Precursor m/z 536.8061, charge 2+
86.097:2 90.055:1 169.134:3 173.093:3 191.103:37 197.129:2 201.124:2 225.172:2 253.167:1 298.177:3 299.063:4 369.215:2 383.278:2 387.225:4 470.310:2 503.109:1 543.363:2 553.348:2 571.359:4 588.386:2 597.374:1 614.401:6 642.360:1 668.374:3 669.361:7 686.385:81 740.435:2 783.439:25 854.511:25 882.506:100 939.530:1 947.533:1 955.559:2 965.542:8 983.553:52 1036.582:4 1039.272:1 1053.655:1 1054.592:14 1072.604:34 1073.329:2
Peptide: RLLSTDPVTA, 0.99
Modified residues: none | Theoretical neutral mass: 1071.5924 Da | Matched intensity: 90% | Cleavages seen: 7 of 9 | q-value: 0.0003 | Observed mass: 1071.598 Da | Residues the ladder does not order: R1-L3
Peak assignments: 90.055 = y1 | 191.103 = y2 | 387.225 = y4 | 383.278 = b3 | 470.310 = b4 | 571.359 = b5 | 686.385 = b6 | 783.439 = b7 | 882.506 = b8 | 983.553 = b9 | 173.093 = y2-H2O | 369.215 = y4-H2O | 253.167 = b2-NH3 | 553.348 = b5-H2O | 668.374 = b6-H2O | 669.361 = b6-NH3 | 965.542 = b9-H2O | 543.363 = a5 | 854.511 = a8 | 955.559 = a9 | 1072.604 = prec | 169.134 = PV-CO internal | 197.129 = PV internal | 201.124 = LS internal | 298.177 = PVT internal | 86.097 = immonium L/I

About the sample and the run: The sample under study is from Homo sapiens. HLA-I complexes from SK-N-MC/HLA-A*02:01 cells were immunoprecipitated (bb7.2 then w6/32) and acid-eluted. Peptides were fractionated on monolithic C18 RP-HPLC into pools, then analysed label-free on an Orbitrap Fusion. Sample details: run type: fraction series; strain: SK-N-MC expressing HLA-A*02:01; material: cells; health: Ewing sarcoma; treatment: untreated; extract: HLA class I peptides (bb7.2 immunoprecipitation); fraction: 7. The peptides were measured without protease digestion. The instrument was Orbitrap Fusion.